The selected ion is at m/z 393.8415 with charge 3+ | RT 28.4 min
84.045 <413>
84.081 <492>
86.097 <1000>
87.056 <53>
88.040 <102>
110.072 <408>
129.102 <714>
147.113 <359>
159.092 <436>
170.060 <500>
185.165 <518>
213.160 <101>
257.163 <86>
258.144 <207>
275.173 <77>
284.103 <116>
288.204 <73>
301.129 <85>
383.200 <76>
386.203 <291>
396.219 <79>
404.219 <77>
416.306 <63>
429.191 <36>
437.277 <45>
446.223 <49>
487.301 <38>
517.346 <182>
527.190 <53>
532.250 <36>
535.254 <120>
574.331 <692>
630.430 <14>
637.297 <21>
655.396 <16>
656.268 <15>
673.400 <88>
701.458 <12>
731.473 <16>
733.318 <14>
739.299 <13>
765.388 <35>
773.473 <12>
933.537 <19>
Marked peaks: 147.11 y1 | 275.17 y2 | 404.22 y3 | 535.25 y4 | 301.13 b2 | 429.19 b3 | 129.10 y1-H2O | 257.16 y2-H2O | 258.14 y2-NH3 | 386.20 y3-H2O | 733.32 y6-H2O | 284.10 b2-NH3 | 527.19 b4-NH3 | 84.05 imm(E-H2O) | 84.08 imm(K-NH3) | 87.06 imm(N) | 88.04 imm(D) | 159.09 imm(W)
Top hit: WNQDTMEQK
ID confidence: 99%
Modified residues: none | Formula: C49H74N14O18S | Matched intensity: 48% | Cleavages seen: 6 of 8 | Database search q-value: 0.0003 | From protein: Splicing factor 1 (Sf1, Q64213) | Species: Mus musculus | Neutral mass: 1178.503 Da

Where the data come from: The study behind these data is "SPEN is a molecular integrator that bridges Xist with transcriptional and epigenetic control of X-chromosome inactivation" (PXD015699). The sample is from Mus musculus. Sample details: material: nuclear extract; extract: GFP-trap immunoprecipitate. The digestion used trypsin. The instrument was Q Exactive HF-X, and the fragmentation method was HCD.